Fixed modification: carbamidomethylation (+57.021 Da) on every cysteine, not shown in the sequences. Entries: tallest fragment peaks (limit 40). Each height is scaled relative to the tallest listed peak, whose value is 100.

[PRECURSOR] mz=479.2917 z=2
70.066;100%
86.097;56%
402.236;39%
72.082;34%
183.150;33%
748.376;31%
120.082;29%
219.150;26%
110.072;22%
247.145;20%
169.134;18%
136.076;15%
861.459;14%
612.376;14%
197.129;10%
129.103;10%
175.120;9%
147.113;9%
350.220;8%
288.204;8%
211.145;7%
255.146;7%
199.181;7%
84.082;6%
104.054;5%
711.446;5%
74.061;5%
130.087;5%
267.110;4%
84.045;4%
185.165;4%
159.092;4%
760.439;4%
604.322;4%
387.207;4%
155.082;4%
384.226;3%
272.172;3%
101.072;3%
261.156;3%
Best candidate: FVVPIPGTK
Conf.: confident
Modified residues: none
Elemental formula: C47H76N10O11
Theoretical neutral mass: 956.5695 Da
Precursor error: -0.7 ppm
Bonds covered: 4 of 8
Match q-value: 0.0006
Organism: Streptomyces rimosus
Observed mass: 956.569 Da
Order not fixed by the main ion series: F1-V2, P4-I5, P6-T8
Matched peaks:
* 70.066 = imm. P
* 86.097 = imm. L/I
* 402.236 = y4
* 72.082 = imm. V
* 183.150 = PI-CO internal
* 120.082 = imm. F
* 219.150 = a2
* 247.145 = b2
* 169.134 = VP-CO internal
* 612.376 = y6
* 197.129 = VP internal
* 129.103 = y1-H2O
* 147.113 = y1
* 211.145 = PI internal
* 84.082 = imm. K-NH3
* 711.446 = y7
* 74.061 = imm. T
* 130.087 = y1-NH3
* 155.082 = PG internal
* 384.226 = y4-H2O

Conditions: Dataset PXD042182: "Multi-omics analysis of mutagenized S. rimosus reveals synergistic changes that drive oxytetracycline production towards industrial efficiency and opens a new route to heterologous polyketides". Origin (species): Streptomyces rimosus subsp. rimosus. Experimental condition: material: cells. The peptides come from proteins digested with trypsin. Analysis was carried out on Q Exactive HF. Fragment peaks have been charge-reduced to 1+ wherever their charge could be determined.